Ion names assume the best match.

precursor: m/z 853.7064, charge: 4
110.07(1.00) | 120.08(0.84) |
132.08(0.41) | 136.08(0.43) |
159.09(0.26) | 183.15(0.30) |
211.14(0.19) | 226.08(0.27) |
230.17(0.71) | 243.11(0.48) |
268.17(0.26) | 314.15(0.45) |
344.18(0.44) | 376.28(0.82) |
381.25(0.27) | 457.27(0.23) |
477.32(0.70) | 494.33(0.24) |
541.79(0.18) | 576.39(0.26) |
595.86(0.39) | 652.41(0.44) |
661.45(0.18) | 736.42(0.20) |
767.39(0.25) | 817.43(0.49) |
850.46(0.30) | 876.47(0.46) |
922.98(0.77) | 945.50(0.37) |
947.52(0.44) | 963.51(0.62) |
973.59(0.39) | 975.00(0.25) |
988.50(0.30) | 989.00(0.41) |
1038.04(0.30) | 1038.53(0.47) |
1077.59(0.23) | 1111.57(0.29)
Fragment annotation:
376.28: y1 +K(tmt)
477.32: y2 +T
576.39: y3 +V
736.42: y4 +C(cam)
850.46: y5 +N
1077.59: y8 +GGI
876.47: b6
817.43: b12 2+
922.98: b14 2+ +PN
988.50: b15 2+ +M
1038.04: b16 2+ +V
1111.57: b17 2+ +F
120.08: F immonium
136.08: Y immonium
230.17: tag ion
989.00: b15 2+ iso1
1038.53: b16 2+ iso1
Leading candidate: (tmt)-GDFVLDYPRPIMPNMVFIGGINC(cam)VTK(tmt)
Confidence: 90%
Elemental formula: C150[13C]8H249N35[15N]2O40S3; Theoretical neutral mass: 3410.7959 Da; Precursor mass error: +0.2 ppm; Intensity explained: 49%; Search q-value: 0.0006; Order not shown by the fragments: G1-D6, Y7-M12, P13-N14, G19-I21

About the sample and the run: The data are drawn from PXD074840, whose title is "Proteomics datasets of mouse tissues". The analysed material came from Mus musculus. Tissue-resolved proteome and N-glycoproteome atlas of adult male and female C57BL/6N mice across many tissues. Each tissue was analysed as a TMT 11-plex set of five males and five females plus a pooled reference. Conditions of this sample: strain: C57BL/6N; sex: male and female mixed in TMT set. Peptides were produced with trypsin as the protease. Instrument: Orbitrap Exploris 240, HCD.